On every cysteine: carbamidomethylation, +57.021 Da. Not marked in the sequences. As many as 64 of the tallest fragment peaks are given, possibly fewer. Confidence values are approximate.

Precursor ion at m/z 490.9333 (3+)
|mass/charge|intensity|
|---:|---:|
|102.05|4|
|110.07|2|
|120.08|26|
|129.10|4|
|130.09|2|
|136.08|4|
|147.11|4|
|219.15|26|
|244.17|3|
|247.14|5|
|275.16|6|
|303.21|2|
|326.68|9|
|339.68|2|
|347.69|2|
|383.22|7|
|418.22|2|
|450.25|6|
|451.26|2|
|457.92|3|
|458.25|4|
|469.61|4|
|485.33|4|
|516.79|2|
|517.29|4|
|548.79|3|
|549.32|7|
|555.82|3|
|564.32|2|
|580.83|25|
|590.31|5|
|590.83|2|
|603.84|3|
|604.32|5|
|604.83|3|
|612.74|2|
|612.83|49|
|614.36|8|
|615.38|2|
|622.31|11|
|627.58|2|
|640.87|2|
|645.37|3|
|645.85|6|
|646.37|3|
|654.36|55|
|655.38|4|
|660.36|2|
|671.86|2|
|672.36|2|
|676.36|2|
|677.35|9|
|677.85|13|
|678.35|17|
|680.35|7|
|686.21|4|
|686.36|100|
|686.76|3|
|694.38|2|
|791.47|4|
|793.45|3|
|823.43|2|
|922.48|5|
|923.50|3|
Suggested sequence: VFNRYLEVM[+15.9949]RK
Estimated confidence: 0.99
Modified residues: oxidation on M9 | Calculated mass: 1469.7813 Da | Intensity explained: 77% | Protein: Serine/threonine-protein phosphatase 2A activator (PTPA, Q15257) | Organism: Homo sapiens
Peak assignments: imm. E 102.05, imm. F 120.08, y1-H2O 129.10, y1-NH3 130.09, imm. Y 136.08, y1 147.11, a2 219.15, b2 247.14, y4(2+) 275.16, y2 303.21, y5(2+) 339.68, y3 450.25, b4 517.29, y4 549.32, y8(2+) 555.82, y9-CH4SO(2+) 580.83, y9-H2O(2+) 603.84, y9-NH3(2+) 604.32, y9(2+) 612.83, y5-CH4SO 614.36, y10-CH4SO(2+) 654.36, y5-H2O 660.36, y10-H2O(2+) 677.35, y10-NH3(2+) 677.85, y5 678.35, b5 680.35, y10(2+) 686.36, b7 922.48

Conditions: The sample material stems from Homo sapiens. Digest: trypsin. Precursor fragmentation: HCD.